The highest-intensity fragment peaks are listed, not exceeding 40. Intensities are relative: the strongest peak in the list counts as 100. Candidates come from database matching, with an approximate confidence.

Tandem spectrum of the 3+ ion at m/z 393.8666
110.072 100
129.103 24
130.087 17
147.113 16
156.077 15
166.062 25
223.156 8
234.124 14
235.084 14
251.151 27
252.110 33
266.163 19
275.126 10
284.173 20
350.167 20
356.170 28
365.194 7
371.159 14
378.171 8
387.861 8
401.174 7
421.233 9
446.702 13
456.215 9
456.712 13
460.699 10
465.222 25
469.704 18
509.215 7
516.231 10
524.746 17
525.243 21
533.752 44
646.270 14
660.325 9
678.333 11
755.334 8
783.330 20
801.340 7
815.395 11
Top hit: IHNHEQHHK
Confidence in the match: 0.99
Not ruled out: n/a
Modifications: none
Share of listed intensity explained: 70%
Taxon: Homo sapiens
Observed mass: 1178.578 Da
Order not shown by the fragments: E5-Q6
Interpreted peaks:
110.072  Imm-H
533.752  y8 2+
252.110  internal-HN
356.170  y8 3+
251.151  b2
465.222  y7 2+
129.103  y1-H2O
525.243  y8-NH3 2+
284.173  y2
266.163  y2-H2O
524.746  y8-H2O 2+
130.087  y1-NH3
147.113  y1
456.712  y7-NH3 2+
678.333  y5
815.395  y6
275.126  internal-HH
660.325  y5-H2O
456.215  y7-H2O 2+
421.233  y3
223.156  a2
387.861  parent-H2O 3+
365.194  b3
509.215  internal-NHEQ

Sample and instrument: Species sampled: Homo sapiens. Fragmented using HCD.